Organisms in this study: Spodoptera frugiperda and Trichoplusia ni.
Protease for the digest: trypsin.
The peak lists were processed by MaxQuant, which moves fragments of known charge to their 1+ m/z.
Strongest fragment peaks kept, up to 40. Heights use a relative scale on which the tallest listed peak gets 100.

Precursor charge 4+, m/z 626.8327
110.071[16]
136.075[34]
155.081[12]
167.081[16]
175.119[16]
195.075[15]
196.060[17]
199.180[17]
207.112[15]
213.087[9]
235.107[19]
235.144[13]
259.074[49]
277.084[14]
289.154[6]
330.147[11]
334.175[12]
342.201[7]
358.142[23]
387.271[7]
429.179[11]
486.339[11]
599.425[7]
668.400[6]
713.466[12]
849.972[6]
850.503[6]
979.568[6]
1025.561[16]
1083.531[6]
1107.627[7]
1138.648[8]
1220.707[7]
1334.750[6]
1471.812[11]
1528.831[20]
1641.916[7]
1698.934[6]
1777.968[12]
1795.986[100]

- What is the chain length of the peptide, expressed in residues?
  22 residues in total.

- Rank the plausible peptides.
  EM[Oxidation]VAYVPGIGHNLQEHNIVLVR (99%)

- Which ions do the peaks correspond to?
  1795.986,y(16)
259.074,b(2)-H2O
136.075,Imm-Y
358.142,b(3)-H2O
1528.831,y(13)
235.107,internal AY
110.071,Imm-H
175.119,y(1)
207.112,internal AY-CO
277.084,b(2)
713.466,y(6)
155.081,internal PG
334.175,internal VAY
1777.968,y(16)-H2O
486.339,y(4)
1471.812,y(12)
429.179,b(4)-H2O
213.087,b(2)-CH4SO
1107.627,y(9)
1641.916,y(14)
1220.707,y(10)
599.425,y(5)
387.271,y(3)
1698.934,y(15)
849.972,y(15)^2
979.568,y(8)
1334.750,y(11)

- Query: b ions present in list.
  b2.

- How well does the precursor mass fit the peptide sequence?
  Taking 626.8324 as the calculated m/z, the error equals +0.5 ppm.

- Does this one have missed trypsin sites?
  It has none.

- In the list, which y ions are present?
  y1, y3, y4, y5, y6, y8, y9, y10, y11, y12, y13, y14, y15 and y16.